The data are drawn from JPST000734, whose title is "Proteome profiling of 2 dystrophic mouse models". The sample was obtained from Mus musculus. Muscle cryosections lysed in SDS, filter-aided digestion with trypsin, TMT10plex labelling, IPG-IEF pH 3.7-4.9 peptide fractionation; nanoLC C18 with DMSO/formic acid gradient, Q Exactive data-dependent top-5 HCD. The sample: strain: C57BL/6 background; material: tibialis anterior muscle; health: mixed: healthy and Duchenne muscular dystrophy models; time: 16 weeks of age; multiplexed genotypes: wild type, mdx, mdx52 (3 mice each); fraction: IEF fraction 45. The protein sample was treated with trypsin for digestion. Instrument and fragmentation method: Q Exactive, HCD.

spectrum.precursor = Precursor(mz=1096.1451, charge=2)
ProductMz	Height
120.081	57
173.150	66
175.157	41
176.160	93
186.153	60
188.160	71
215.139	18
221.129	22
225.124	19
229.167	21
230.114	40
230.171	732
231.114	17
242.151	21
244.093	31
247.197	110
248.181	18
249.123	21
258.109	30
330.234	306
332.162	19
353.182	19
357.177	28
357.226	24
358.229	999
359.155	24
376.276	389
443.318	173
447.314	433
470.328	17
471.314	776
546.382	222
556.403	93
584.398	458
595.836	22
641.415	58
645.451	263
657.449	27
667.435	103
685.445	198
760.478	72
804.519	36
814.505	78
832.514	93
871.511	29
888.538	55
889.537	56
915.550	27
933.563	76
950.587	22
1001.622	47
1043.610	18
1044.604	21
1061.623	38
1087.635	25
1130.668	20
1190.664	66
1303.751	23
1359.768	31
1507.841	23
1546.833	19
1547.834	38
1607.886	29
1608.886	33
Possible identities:
- [+229.1629]-QLITFTQELQDVVAK[+229.1629]	confident, 99%
Molecular formula: C94[13C]8H169N21[15N]2O29
Theoretical neutral mass: 2190.2666 Da
Precursor error: +4.1 ppm
Bonds covered: 14 of 14
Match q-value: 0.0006
Organism: Mus musculus
Neutral mass: 2190.276 Da
Stretches of unproven order: none
Peak labels:
immonium F: 120.081
int(IT): 215.139
int(TF-CO): 221.129
int(TQ): 230.114
tag ion: 230.171
int(TF-H2O): 231.114
int(LQ): 242.151
int(QD): 244.093
int(TF): 249.123
int(QE): 258.109
a(1): 330.234
int(LQD): 357.177
b(1): 358.229
int(TQE): 359.155
y(1): 376.276
a(2): 443.318
y(2): 447.314
b(2): 471.314
y(3): 546.382
a(3): 556.403
b(3): 584.398
y(4): 645.451
a(4): 657.449
b(4)-H2O: 667.435
b(4): 685.445
y(5): 760.478
a(5): 804.519
b(5)-H2O: 814.505
b(5): 832.514
y(6)-NH3: 871.511
y(6): 888.538
y(6) M+1: 889.537
b(6)-H2O: 915.550
b(6): 933.563
y(7): 1001.622
b(7)-H2O: 1043.610
b(7)-H2O M+1: 1044.604
b(7): 1061.623
p-NH3++: 1087.635
y(8): 1130.668
b(8): 1190.664
b(9): 1303.751
y(10): 1359.768
b(11): 1546.833
y(12): 1607.886
y(12) M+1: 1608.886